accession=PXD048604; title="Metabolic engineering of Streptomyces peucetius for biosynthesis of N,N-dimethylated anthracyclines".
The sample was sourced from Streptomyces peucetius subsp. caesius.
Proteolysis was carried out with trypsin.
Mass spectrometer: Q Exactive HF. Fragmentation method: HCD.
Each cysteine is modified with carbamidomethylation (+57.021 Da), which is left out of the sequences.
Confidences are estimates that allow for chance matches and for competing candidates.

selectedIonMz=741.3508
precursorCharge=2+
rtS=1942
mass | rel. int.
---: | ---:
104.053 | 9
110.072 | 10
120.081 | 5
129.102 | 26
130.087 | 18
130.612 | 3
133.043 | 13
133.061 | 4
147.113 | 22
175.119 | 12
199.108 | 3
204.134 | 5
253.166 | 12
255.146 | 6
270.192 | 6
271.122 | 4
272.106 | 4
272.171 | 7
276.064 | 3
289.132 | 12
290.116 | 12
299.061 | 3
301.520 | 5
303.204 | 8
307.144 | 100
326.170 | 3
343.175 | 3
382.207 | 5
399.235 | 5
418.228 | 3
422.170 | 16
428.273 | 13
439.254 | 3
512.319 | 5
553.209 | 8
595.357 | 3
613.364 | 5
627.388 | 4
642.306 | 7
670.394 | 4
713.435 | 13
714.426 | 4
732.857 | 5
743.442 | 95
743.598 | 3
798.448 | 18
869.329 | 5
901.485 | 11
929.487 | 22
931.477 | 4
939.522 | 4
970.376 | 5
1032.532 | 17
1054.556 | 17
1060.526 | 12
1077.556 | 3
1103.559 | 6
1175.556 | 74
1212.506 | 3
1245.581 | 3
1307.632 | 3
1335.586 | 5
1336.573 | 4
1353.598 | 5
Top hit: LRELTGAGMMDCK, 99%
Modified residues: only the fixed ones
Formula: C59H104N18O20S3
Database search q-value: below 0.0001
Source protein: Elongation factor Ts (tsf, A0ABY6ICE8)
Location: 12-24
Observed mass: 1480.687 Da
Residues the ladder does not order: L1-R2, A7-G8
What each peak is: 104.053 imm. M | 129.102 y1-H2O | 130.087 y1-NH3 | 133.043 imm. C(cam) | 147.113 y1 | 253.166 b2-NH3 | 270.192 b2 | 276.064 internal DC | 289.132 y2-H2O | 290.116 y2-NH3 | 307.144 y2 | 382.207 b3-NH3 | 399.235 b3 | 422.170 y3 | 512.319 b4 | 553.209 y4 | 595.357 b5-H2O | 613.364 b5 | 670.394 b6 | 798.448 b8 | 869.329 y8 | 929.487 b9 | 970.376 y9 | 1032.532 a10 | 1060.526 b10 | 1175.556 b11 | 1212.506 y11 | 1335.586 b12